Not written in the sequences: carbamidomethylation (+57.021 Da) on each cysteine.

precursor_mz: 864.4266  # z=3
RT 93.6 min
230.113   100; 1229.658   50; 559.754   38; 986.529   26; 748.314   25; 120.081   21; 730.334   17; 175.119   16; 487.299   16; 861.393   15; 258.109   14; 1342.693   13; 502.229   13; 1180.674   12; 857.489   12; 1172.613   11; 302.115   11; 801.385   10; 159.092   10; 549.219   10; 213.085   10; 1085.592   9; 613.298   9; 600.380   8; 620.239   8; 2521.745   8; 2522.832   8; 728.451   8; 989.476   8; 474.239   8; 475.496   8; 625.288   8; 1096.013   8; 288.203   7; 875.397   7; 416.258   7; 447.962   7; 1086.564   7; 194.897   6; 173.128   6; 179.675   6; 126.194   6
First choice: CM[Oxidation]QLAQIQEMIGSVEEQLAQLR, secure
Theoretical neutral mass: 2590.2553 Da; Mass error: +1.0 ppm; Backbone bonds with an ion: 14 of 21; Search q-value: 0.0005; Protein match: Keratin, type I cytoskeletal 14 (KRT14, P02533); Protein positions: 367-388; Observed mass: 2590.258 Da; Order taken from the database: C1-L4, A5-Q6, Q8-I11
Peak labels:
175.119: y1
288.203: y2
416.258: y3
487.299: y4
600.380: y5
728.451: y6
857.489: y7
986.529: y8
1085.592: y9
1172.613: y10
1229.658: y11
549.219: b4
748.314: b6
861.393: b7

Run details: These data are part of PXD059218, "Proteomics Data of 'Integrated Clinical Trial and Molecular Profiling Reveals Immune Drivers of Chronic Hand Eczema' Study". The specimen is from Homo sapiens. Enzyme used for proteolysis: trypsin. Setup: Orbitrap Exploris 480, HCD.